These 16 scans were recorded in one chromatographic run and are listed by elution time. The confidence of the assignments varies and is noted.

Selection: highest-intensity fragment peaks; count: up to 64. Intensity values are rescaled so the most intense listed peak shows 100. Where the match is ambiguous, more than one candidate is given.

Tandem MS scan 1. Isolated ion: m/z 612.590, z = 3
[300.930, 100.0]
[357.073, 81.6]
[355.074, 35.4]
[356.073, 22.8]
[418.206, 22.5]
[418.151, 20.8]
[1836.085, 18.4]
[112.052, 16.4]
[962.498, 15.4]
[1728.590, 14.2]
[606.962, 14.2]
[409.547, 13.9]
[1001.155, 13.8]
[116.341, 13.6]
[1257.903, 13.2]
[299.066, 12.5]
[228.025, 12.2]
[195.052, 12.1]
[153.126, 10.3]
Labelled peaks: nothing assigned
ID: unknown

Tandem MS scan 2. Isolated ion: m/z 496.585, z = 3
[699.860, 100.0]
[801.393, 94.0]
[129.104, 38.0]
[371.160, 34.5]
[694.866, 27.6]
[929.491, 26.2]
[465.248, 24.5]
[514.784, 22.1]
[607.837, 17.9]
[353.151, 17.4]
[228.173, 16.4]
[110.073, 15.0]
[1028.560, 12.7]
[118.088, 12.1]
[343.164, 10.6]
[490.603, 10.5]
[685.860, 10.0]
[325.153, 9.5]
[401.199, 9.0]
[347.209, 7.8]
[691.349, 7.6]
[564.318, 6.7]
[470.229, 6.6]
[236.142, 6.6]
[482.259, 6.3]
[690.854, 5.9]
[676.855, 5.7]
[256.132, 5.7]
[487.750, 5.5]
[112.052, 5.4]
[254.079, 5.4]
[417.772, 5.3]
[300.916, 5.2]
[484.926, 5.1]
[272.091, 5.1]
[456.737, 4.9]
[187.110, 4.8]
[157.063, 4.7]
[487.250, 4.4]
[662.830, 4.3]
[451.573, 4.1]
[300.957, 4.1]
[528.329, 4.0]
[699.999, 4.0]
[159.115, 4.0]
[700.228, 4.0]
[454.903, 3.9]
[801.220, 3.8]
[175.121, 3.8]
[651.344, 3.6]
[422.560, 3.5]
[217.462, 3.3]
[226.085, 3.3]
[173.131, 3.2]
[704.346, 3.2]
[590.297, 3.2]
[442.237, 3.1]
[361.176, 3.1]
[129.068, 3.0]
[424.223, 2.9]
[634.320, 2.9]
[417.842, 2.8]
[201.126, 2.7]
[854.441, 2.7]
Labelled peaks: nothing assigned
ID: unidentified

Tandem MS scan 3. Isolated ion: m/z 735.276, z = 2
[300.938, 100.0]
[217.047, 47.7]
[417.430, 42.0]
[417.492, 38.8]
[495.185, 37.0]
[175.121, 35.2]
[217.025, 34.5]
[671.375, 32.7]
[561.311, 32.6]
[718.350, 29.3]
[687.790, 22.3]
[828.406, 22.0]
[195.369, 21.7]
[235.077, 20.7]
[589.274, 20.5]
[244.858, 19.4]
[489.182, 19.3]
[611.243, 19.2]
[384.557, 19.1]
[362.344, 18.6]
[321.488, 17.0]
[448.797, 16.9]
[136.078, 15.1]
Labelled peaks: nothing assigned
ID: unassigned

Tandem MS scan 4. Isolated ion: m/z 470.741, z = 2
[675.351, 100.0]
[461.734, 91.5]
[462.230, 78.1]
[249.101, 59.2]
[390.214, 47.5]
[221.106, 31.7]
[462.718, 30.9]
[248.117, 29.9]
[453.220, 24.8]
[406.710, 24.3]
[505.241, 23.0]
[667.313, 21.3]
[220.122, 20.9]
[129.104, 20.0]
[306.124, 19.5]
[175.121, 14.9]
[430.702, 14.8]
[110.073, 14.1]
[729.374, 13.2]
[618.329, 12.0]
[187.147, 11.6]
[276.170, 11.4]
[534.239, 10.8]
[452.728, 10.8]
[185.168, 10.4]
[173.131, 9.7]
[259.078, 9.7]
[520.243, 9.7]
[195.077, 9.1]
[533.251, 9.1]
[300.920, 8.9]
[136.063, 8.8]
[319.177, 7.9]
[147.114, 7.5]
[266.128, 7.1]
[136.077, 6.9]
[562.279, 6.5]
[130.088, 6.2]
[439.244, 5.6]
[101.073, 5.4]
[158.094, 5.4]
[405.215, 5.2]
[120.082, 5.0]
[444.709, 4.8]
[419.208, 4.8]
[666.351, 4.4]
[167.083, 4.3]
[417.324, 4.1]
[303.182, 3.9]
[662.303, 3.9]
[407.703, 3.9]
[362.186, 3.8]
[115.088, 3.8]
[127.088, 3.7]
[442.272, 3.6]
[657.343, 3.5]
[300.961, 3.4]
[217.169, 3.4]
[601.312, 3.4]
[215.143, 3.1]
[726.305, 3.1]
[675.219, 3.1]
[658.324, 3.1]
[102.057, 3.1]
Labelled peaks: nothing assigned
ID: none found

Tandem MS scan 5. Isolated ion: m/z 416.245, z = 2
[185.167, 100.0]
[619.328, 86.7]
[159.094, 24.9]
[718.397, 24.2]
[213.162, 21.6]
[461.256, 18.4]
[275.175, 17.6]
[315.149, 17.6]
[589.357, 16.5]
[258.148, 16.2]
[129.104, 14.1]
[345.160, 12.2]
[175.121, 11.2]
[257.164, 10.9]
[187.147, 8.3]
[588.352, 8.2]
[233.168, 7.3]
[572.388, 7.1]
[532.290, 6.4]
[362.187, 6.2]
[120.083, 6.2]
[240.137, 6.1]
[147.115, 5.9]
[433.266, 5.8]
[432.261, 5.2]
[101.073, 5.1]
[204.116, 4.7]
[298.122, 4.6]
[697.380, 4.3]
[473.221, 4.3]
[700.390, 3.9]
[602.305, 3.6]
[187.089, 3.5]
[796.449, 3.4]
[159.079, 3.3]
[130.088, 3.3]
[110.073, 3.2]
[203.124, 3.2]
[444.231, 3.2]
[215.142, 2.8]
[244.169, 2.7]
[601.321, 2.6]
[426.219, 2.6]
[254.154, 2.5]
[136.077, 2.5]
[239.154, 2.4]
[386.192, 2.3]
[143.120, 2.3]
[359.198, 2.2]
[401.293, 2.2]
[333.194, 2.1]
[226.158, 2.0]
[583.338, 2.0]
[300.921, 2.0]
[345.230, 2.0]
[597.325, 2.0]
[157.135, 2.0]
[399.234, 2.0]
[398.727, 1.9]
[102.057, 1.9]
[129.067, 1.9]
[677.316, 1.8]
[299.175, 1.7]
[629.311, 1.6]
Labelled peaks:
147.115 → y1 +K
275.175 → y2 +Q
461.256 → y3 +W
532.290 → y4 +A
619.328 → y5 +S
718.397 → y6 +V
213.162 → b2 +IV
129.104 → y1-H2O
130.088 → y1-NH3
257.164 → y2-H2O
258.148 → y2-NH3
444.231 → y3-NH3
601.321 → y5-H2O
602.305 → y5-NH3
700.390 → y6-H2O
185.167 → a2
159.079 → internal-SA
315.149 → internal-WQ
345.160 → internal-SAW
473.221 → internal-SAWQ
101.073 → Imm-Q
159.094 → Imm-W
ID: IVSAWQK (confidence 98%)
Calculated monoisotopic mass: 830.4650 Da
Likely also present: AGIGVVASR (2+), giving b2 129.067, y1 175.121, b4 299.175, y3 333.194, y4 432.261, y6 588.352

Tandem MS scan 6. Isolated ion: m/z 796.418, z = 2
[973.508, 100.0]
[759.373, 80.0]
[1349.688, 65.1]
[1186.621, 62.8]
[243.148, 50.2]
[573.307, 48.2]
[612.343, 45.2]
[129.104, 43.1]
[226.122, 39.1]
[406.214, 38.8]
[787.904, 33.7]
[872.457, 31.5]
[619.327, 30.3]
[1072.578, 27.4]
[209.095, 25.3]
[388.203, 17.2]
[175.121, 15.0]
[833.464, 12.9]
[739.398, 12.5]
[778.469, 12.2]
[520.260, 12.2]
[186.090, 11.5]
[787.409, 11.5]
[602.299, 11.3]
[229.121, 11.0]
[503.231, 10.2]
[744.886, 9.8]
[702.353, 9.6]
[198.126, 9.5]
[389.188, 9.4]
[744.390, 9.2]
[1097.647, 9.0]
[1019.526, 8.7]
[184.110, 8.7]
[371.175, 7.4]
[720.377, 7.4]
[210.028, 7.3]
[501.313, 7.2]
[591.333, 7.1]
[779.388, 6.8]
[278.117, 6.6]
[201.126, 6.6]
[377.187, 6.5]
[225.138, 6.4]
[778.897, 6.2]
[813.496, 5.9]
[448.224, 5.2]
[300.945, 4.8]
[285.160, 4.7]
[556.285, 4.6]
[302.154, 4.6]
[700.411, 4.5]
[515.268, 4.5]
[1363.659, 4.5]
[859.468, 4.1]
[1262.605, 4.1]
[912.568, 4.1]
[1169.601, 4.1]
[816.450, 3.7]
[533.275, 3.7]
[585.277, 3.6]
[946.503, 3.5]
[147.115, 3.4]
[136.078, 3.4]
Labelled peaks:
175.121 → y1 +R
573.307 → y5
702.353 → y6 +E
759.373 → y7 +G
872.457 → y8 +I
973.508 → y9 +T
1072.578 → y10 +V
1186.621 → y11 +N
1349.688 → y12 +Y
739.398 → y13++ +K
243.148 → b2 +NK
406.214 → b3 +Y
520.260 → b4 +N
619.327 → b5 +V
720.377 → b6 +T
833.464 → b7 +I
1019.526 → b9 +GE
556.285 → y5-NH3
1169.601 → y11-NH3
225.138 → b2-H2O
226.122 → b2-NH3
388.203 → b3-H2O
389.188 → b3-NH3
503.231 → b4-NH3
602.299 → b5-NH3
591.333 → a5
787.409 → parent-H2O++
787.904 → parent-NH3++
201.126 → internal-VT
278.117 → internal-YN
377.187 → internal-YNV
136.078 → Imm-Y
ID: NKYNVTIGEPTAER (confidence 99%)
Calculated monoisotopic mass: 1590.8002 Da

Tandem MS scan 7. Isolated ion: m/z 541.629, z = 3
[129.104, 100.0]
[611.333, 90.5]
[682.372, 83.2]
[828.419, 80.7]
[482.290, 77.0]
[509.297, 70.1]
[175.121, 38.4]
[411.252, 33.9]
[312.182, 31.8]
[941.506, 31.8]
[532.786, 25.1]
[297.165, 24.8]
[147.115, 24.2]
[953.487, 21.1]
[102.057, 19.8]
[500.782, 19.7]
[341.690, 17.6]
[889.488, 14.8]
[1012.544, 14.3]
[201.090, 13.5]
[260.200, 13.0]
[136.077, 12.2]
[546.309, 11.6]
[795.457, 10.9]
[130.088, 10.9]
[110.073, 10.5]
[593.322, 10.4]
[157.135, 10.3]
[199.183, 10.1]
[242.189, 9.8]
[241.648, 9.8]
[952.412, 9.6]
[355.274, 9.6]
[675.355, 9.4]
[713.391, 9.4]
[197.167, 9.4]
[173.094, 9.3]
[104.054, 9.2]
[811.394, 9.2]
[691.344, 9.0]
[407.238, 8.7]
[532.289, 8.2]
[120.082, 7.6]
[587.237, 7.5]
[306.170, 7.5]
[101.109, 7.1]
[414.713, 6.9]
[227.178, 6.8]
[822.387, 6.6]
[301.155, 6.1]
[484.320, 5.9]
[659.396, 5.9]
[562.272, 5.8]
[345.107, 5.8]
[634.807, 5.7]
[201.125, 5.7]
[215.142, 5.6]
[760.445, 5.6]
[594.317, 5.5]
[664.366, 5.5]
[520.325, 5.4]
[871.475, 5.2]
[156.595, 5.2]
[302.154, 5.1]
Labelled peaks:
175.121 → y1 +R
312.182 → y2 +H
156.595 → y2++
411.252 → y3 +V
482.290 → y4 +A
241.648 → y4++
611.333 → y5 +E
306.170 → y5++
682.372 → y6 +A
341.690 → y6++
795.457 → y7 +L
634.807 → y11++
691.344 → y12++ +L
242.189 → b2 +KL
355.274 → b3 +L
484.320 → b4 +E
713.391 → b6 +ND
828.419 → b7 +D
414.713 → b7++
941.506 → b8 +L
1012.544 → b9 +A
593.322 → y5-H2O
297.165 → y5-H2O++
664.366 → y6-H2O
811.394 → b7-NH3
101.109 → a1
173.094 → internal-AE-CO
199.183 → internal-LL-CO
201.090 → internal-AE
227.178 → internal-LL
345.107 → internal-NDD
102.057 → Imm-E
110.073 → Imm-H
ID: KLLENDDLAEAVHR (confidence 99%)
Calculated monoisotopic mass: 1621.8424 Da
Likely also present: KGDNFIM[Oxidation]LK (2+), giving y1 147.115, y2 260.200, b3 301.155, y3 407.238, y4 520.325, b5 562.272, b6 675.355, b7 822.387, y8 953.487

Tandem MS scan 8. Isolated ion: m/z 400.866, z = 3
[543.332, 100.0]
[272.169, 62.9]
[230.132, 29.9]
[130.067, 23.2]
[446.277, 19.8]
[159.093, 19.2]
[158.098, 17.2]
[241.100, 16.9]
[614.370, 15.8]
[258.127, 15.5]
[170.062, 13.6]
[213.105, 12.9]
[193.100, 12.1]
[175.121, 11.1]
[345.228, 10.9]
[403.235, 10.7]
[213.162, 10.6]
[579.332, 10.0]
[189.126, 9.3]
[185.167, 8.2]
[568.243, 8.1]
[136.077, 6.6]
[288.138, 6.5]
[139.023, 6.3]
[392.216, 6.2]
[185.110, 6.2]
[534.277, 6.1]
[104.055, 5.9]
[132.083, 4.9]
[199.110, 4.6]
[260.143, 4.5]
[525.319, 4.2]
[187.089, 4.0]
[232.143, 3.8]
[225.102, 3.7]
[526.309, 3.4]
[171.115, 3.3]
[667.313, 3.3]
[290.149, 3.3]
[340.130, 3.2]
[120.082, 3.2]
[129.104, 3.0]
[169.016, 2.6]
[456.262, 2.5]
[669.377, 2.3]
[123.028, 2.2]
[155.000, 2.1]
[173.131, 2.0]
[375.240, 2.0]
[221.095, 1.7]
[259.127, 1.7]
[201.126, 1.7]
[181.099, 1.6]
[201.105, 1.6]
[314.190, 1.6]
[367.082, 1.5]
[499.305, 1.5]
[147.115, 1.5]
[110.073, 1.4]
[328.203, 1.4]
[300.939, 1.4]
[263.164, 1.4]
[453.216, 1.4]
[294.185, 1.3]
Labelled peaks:
175.121 → y1 +R
290.149 → y2 +D
403.235 → y3 +I
534.277 → y4 +M
225.102 → b2 +SH
340.130 → b3 +D
453.216 → b4 +I
568.243 → b5 +D
667.313 → b6 +V
259.127 → y4-NH3++
104.055 → Imm-M
110.073 → Imm-H
ID: SHDIDVMIDR (confidence 90%)
Calculated monoisotopic mass: 1199.5605 Da
Likely also present: WAPTIGR (2+), giving y2 232.143, b2 258.127, y3 345.228, y4 446.277, y5 543.332, y6 614.370

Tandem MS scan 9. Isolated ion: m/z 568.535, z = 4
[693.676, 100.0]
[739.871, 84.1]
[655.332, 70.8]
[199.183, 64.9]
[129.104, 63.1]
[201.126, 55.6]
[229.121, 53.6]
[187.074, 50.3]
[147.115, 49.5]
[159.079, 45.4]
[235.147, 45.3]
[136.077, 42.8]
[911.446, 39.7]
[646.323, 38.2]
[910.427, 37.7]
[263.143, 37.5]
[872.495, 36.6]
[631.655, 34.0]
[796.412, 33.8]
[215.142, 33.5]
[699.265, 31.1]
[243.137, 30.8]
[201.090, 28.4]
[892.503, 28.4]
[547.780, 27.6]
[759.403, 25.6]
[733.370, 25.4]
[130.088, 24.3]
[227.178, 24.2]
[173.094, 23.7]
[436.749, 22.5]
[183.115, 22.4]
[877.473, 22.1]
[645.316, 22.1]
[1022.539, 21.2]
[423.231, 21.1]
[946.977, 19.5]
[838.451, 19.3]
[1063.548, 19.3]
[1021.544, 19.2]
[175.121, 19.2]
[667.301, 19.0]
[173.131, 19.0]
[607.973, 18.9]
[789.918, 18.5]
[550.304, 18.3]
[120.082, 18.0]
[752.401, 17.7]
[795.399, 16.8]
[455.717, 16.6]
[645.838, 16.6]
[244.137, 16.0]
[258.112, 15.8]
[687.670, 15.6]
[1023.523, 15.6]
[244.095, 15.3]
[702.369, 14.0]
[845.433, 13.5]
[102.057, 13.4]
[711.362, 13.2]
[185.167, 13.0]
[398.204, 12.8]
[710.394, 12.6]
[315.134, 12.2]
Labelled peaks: nothing assigned
ID: no confident match

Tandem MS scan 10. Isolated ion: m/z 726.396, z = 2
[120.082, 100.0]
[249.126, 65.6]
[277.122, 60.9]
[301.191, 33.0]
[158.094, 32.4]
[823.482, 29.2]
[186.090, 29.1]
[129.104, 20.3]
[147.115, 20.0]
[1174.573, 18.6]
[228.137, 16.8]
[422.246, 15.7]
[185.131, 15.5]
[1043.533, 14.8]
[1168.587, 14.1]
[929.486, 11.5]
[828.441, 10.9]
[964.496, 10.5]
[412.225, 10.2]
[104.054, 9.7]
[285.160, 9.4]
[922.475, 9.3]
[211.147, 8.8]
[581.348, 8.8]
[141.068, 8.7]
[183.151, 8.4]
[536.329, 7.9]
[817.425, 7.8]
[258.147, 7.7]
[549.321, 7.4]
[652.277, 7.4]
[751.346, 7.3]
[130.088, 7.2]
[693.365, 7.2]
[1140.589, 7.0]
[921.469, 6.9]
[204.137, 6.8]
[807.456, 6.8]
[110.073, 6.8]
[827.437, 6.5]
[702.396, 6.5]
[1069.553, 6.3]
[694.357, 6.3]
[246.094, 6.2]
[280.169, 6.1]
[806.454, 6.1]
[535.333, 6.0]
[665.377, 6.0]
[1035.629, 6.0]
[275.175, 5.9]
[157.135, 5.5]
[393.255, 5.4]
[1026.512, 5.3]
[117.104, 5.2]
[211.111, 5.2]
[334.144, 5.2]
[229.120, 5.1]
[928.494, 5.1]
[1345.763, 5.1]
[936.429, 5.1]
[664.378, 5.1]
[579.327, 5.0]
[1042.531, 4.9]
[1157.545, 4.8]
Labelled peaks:
702.396 → y6
817.425 → y7 +D
964.496 → y8 +F
1168.587 → y10 +GF
185.131 → b2 +LA
158.094 → y1-NH3
157.135 → a2
228.137 → internal-AVG
120.082 → Imm-F
ID: LAVGFFDQGQLTR (confidence 90%)
Calculated monoisotopic mass: 1450.7569 Da
Likely also present: FEMNTYEIFQK (2+), giving y1 147.115, y2 275.175, b2 277.122, y3 422.246, y4 535.333, y5 664.378, y6 827.437, y7 928.494, y8 1042.531

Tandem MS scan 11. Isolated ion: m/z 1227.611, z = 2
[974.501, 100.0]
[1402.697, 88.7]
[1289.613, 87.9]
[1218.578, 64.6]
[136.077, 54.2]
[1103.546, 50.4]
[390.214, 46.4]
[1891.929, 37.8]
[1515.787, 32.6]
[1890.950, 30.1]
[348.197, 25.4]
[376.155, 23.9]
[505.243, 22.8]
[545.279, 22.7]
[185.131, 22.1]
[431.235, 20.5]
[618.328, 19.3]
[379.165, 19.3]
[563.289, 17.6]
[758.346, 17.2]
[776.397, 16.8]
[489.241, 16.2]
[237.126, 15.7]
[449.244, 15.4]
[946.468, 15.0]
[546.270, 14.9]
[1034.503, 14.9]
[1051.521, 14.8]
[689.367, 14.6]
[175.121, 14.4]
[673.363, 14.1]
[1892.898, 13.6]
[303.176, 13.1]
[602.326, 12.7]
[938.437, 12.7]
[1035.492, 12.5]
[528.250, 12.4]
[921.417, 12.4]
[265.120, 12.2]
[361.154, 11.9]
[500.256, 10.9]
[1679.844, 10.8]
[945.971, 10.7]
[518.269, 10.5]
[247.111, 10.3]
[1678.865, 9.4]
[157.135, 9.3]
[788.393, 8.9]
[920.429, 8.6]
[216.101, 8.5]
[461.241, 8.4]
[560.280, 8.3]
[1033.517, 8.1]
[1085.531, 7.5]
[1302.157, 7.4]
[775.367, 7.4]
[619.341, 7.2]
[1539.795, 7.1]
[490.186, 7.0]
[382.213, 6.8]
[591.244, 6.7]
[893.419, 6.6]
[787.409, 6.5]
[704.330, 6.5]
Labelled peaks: nothing assigned
ID: none found

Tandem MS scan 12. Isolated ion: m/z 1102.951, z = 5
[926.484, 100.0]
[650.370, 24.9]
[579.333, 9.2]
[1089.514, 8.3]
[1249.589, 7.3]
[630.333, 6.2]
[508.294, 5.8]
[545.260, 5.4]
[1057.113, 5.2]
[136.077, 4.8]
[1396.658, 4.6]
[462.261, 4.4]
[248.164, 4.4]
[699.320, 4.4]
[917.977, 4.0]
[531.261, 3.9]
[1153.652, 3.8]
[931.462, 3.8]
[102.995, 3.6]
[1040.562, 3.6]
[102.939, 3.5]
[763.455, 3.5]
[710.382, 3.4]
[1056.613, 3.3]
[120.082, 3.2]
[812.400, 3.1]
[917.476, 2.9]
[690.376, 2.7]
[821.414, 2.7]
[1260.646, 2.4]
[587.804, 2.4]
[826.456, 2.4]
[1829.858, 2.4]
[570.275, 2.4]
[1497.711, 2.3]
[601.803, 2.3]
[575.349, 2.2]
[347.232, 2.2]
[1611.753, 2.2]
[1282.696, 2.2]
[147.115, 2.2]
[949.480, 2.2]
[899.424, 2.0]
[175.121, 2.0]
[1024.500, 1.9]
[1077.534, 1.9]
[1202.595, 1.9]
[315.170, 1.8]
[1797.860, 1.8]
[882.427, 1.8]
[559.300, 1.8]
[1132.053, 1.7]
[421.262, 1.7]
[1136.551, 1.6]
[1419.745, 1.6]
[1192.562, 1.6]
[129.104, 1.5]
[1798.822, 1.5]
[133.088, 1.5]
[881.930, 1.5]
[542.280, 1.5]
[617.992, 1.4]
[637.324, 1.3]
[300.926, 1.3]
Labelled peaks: nothing assigned
ID: unknown

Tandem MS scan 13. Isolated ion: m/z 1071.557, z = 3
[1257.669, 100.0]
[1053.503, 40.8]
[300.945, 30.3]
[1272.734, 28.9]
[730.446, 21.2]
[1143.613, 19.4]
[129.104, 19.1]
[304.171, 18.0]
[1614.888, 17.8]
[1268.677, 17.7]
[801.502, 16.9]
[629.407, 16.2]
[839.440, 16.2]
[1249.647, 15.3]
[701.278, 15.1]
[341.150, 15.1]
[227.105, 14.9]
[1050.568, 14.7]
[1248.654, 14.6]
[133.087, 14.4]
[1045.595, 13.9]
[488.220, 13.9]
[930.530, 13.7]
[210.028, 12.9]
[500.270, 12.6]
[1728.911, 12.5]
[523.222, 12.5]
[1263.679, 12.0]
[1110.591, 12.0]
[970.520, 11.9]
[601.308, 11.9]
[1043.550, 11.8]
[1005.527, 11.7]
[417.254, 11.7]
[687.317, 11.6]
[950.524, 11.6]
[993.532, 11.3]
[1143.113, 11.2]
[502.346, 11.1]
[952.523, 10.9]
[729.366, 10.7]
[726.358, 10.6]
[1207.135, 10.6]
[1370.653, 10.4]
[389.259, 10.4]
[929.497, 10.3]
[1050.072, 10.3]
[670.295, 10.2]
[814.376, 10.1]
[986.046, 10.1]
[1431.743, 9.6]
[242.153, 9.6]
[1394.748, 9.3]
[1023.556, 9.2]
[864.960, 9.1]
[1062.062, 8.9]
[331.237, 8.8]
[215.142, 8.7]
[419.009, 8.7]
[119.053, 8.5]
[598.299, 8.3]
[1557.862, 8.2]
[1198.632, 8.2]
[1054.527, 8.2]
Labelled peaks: nothing assigned
ID: unknown

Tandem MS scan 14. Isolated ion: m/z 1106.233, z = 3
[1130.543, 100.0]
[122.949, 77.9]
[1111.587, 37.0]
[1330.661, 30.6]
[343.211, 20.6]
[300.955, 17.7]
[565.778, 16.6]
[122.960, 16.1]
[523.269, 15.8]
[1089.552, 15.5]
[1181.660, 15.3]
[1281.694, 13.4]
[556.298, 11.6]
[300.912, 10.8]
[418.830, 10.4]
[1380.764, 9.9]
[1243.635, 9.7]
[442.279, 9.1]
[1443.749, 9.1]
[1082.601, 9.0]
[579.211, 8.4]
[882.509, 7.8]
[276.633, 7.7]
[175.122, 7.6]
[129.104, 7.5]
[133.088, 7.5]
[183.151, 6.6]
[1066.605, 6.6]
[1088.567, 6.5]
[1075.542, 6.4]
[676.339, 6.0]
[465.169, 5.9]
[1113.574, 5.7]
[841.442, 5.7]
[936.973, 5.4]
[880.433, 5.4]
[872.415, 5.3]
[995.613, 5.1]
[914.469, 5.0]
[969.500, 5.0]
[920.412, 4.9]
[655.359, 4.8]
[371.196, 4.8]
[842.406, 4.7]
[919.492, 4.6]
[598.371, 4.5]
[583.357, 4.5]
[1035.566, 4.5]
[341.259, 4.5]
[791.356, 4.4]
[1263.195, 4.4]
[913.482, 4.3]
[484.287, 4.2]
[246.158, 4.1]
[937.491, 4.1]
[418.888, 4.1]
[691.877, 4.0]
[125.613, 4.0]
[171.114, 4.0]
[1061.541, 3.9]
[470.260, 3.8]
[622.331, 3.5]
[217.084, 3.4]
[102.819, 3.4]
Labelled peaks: nothing assigned
ID: none found

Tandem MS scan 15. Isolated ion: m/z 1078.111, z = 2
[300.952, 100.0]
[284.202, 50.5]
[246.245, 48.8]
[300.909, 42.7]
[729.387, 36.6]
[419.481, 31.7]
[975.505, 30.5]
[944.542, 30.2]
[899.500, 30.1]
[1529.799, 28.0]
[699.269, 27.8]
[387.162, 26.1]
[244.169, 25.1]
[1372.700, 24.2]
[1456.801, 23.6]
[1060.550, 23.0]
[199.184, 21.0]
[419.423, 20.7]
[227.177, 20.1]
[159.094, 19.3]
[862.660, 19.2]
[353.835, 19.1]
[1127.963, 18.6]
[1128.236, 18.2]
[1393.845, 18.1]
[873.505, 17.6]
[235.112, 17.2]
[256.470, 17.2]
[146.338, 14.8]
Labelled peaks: nothing assigned
ID: unknown

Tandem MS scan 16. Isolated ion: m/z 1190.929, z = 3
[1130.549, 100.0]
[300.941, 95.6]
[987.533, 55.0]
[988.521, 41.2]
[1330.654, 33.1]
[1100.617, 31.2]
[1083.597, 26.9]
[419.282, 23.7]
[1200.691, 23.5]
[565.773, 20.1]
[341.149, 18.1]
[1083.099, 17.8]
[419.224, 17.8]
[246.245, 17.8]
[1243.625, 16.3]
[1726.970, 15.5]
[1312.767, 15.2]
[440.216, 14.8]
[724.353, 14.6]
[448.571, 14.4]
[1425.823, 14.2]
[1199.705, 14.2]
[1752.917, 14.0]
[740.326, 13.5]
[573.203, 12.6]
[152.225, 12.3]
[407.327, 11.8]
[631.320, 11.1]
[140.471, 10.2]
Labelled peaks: nothing assigned
ID: no reliable match

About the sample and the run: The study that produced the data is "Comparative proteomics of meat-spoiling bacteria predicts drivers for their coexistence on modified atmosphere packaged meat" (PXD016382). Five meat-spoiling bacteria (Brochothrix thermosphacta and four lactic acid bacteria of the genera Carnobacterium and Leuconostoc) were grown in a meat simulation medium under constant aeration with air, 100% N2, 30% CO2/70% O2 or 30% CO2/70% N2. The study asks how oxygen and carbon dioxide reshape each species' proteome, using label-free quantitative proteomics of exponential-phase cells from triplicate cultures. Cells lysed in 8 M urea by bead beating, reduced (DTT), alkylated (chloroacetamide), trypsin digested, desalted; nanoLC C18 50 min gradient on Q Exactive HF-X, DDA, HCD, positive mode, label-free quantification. Conditions of this sample: material: bacterial cells; medium: meat simulation medium; time: exponential growth phase. The protease used was trypsin. How were the spectra acquired? On Q Exactive HF-X, using HCD.